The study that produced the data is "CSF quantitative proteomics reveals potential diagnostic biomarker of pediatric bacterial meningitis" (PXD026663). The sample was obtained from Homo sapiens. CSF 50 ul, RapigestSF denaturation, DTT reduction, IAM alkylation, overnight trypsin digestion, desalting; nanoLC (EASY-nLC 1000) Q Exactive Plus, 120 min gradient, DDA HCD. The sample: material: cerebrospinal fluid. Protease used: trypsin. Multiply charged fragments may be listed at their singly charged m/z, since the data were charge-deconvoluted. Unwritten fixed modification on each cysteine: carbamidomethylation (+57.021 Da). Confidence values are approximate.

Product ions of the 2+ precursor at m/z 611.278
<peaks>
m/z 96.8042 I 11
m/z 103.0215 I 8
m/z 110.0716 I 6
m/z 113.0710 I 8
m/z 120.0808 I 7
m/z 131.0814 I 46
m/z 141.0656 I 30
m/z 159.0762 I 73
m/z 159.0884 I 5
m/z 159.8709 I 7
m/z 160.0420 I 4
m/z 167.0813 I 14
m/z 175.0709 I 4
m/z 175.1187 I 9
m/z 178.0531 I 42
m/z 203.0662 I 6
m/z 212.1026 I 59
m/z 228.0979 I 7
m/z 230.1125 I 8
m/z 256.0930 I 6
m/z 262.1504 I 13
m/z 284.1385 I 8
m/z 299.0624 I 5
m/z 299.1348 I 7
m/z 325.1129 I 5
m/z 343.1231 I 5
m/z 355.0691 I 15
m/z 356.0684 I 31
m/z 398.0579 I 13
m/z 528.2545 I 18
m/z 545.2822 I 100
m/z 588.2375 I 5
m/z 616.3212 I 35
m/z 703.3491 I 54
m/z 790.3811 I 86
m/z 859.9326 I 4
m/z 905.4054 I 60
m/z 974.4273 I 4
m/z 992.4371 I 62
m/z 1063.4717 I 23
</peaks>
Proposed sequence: ASASDSSAPWSR
Reliability: confident, 99%
Chemical formula: C50H76N16O20
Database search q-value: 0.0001
From protein: Metabotropic glycine receptor (GPR158, Q5T848)
Observed mass: 1220.541 Da
Order not shown by the fragments: A1-S2, P9-W10
Marked peaks: 131.0814 a2, 141.0656 b2-H2O, 159.0762 b2, 175.0709 internal SS, 175.1187 y1, 203.0662 internal SD, 212.1026 b3-H2O, 230.1125 b3, 262.1504 y2, 284.1385 internal PW, 299.1348 b4-H2O, 528.2545 y4-NH3, 545.2822 y4, 616.3212 y5, 703.3491 y6, 790.3811 y7, 905.4054 y8, 974.4273 y9-H2O, 992.4371 y9, 1063.4717 y10